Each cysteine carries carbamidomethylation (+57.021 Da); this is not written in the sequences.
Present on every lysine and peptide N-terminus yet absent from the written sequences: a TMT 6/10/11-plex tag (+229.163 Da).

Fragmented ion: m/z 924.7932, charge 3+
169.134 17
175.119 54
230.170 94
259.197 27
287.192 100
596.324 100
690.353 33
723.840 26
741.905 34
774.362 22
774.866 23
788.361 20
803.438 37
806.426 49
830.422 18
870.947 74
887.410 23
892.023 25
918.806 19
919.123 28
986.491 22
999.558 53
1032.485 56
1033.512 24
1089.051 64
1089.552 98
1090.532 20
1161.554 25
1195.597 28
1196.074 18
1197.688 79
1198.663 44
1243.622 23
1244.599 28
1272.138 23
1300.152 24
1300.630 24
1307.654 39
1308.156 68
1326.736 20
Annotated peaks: y1 at 175.119, y8 at 690.353, y9 at 803.438, y11 at 999.558, y15++ at 741.905, y16++ at 806.426, y17++ at 870.947, b1 at 287.192, b4 at 596.324, b6 at 830.422, b8 at 1032.485, b11++ at 723.840, b12++ at 788.361, b14++ at 887.410, a1 at 259.197, p-NH3+++ at 919.123, whole tag at 230.170
First choice: GPPDFSSDEEREPTPVLGSGASVGR, probability 99%
Elemental formula: C115[13C]4H187N32[15N]O43 | Backbone bonds with an ion: 12 of 24 | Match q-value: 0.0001 | Protein: Lamina-associated polypeptide 2, isoform beta (Tmpo, Q62733) | Species: Rattus norvegicus

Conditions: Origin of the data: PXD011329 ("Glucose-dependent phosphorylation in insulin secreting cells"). Taxon: Rattus norvegicus. Recorded for this sample: strain: INS-1E; material: cell lysate; medium: Krebs-Ringer bicarbonate HEPES buffer; multiplexed conditions: high glucose 16.7 mM and low glucose 2.5 mM at 5, 30 and 60 min. Protease for the digest: trypsin. MS used: LTQ Orbitrap Elite.